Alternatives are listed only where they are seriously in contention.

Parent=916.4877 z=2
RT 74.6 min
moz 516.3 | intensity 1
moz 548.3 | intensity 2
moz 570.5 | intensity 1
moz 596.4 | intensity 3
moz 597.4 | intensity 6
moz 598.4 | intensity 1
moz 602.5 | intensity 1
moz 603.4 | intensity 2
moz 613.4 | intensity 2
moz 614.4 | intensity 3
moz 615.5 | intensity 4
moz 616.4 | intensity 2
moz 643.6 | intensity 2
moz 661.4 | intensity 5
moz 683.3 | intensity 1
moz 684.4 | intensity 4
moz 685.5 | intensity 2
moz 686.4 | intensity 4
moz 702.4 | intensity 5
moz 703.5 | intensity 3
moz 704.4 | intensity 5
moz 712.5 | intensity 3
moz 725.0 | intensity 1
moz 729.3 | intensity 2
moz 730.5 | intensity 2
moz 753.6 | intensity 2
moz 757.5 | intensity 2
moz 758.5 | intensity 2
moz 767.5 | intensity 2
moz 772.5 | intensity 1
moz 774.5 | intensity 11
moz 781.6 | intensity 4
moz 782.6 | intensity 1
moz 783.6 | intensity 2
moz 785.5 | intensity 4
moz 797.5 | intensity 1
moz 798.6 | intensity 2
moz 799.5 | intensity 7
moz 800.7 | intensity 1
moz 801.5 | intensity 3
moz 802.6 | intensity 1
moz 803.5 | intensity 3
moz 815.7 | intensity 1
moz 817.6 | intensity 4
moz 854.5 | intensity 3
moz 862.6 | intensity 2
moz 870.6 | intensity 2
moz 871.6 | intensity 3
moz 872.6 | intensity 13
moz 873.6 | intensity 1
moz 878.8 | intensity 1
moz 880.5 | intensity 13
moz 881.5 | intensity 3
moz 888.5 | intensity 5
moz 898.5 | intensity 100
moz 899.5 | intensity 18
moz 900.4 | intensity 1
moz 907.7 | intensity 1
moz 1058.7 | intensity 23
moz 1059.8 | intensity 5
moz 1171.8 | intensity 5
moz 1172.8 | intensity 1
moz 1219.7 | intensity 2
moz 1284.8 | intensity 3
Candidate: DFDAVIIPGGYAPDILR
Probability: 90%
Formula: C85H130N20O25; Calculated mass: 1830.9516 Da; Precursor mass error: +5.0 ppm; Intensity explained: 22%; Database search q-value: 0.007; Observed mass: 1830.961 Da; Stretches of unproven order: D1-F2, D3-V5, G9-Y11, A12-R17
Assigned peaks: y6 (684.4); y10 (1058.7); y11 (1171.8); y12 (1284.8); y15²⁺ (785.5); b6 (661.4); b7 (774.5); b8 (871.6); y5-NH3 (596.4); b8-NH3 (854.5); y6 iso1 (685.5); y10 iso1 (1059.8); y11 iso1 (1172.8)

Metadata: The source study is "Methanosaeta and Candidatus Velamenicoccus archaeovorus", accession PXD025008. Experimental condition: run type: fraction series; organism: Methanosaeta and Candidatus Velamenicoccus archaeovorus (enrichment culture); material: cells; medium: methanogenic medium with limonene as carbon source; fraction: gel slice 10. Protease used: trypsin. Fragmentation was carried out by CID, with LTQ Orbitrap Velos as the instrument. Fragment tolerance: 0.5 m/z.